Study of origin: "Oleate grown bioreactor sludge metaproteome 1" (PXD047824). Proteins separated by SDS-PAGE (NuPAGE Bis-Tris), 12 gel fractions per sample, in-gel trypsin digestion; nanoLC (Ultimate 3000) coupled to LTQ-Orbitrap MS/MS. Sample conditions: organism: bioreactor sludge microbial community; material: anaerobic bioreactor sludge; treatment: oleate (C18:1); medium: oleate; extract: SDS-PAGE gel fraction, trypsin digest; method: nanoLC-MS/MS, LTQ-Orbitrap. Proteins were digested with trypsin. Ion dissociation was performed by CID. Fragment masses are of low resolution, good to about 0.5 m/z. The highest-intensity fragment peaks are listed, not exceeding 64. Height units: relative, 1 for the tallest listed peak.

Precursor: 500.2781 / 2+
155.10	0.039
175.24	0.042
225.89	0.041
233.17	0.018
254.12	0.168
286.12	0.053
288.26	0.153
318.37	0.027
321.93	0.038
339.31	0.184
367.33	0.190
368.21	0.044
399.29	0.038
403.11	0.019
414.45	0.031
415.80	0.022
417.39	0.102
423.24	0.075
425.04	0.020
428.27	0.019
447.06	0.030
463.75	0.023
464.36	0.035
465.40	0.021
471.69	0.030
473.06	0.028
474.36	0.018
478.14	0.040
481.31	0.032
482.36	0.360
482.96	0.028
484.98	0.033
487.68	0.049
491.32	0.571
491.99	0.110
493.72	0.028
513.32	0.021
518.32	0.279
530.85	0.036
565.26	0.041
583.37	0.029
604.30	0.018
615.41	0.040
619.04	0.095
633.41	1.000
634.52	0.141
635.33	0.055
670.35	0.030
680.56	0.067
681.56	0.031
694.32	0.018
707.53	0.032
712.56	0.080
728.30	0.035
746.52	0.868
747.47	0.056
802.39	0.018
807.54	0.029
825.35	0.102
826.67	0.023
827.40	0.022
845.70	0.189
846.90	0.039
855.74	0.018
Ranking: {"GPVLDTEIR": "almost certain"}
Theoretical neutral mass: 998.5397 Da | Intensity explained: 76% | Cleavages seen: 7 of 8
Explained peaks:
155.10 → b2
175.24 → y1
254.12 → b3
288.26 → y2
339.31 → a4
367.33 → b4
368.21 → b4 M+1
399.29 → y3-H2O
417.39 → y3
464.36 → b5-H2O
482.36 → b5
491.32 → p-H2O 2+
518.32 → y4
583.37 → b6
615.41 → y5-H2O
633.41 → y5
634.52 → y5 M+1
712.56 → b7
746.52 → y6
747.47 → y6 M+1
807.54 → b8-H2O
845.70 → y7
846.90 → y7 M+1